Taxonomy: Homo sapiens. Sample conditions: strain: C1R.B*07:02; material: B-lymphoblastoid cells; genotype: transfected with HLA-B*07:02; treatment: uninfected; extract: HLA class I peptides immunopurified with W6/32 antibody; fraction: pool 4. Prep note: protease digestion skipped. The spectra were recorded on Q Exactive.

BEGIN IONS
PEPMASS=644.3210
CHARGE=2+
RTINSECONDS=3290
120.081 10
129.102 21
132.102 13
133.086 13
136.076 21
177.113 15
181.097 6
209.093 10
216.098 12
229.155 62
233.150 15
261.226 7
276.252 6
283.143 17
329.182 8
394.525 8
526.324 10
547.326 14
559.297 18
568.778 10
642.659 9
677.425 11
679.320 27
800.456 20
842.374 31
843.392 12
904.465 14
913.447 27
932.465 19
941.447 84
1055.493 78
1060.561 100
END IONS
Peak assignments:
ion	m/z
y1	132.10
Imm-Y	136.08
a2	181.10
b2	209.09
NT internal	216.10
y2	233.15
y3-H2O	329.18
b6	679.32
b7	842.37
b8	941.45
b9	1055.49
Sequences that fit:
- (-17.03)-QPDAQRYVNTL: high
Precursor error: +1.5 ppm
Cleavages seen: 6 of 10
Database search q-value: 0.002
Organism: Homo sapiens
Neutral mass: 1286.627 Da
Residues the ladder does not order: Q1-P2, D3-R6